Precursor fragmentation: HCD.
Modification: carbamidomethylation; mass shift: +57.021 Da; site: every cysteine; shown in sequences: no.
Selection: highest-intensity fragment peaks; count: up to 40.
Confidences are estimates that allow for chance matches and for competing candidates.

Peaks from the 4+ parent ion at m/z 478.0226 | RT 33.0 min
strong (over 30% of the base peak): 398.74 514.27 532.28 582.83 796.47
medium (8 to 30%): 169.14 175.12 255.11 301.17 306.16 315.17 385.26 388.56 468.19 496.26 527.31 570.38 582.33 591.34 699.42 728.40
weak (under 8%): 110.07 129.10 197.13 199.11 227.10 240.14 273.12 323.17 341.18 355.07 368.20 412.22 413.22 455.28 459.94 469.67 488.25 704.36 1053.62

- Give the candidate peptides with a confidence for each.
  {"KGSASTPVQGSIPEGKPLR": "secure"}

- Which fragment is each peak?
  175.12,y1
385.26,y3
570.38,y5
699.42,y6
796.47,y7
398.74,y7++
455.28,y8++
1053.62,y10
527.31,y10++
591.34,y11++
459.94,y13+++
532.28,b6
315.17,b7++
728.40,b8
582.33,y11-H2O++
582.83,y11-NH3++
413.22,b5-H2O
514.27,b6-H2O
306.16,b7-H2O++
169.14,internal PV-CO
197.13,internal PV
199.11,internal TP
227.10,internal PE
255.11,internal QGS-H2O
273.12,internal QGS
412.22,internal PEGK

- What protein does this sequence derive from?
  Arf-GAP domain and FG repeat-containing protein 2 (AGFG2, O95081), residues 158 to 176.

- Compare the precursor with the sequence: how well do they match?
  Compared with the calculated m/z (478.0180), the error amounts to +9.6 ppm.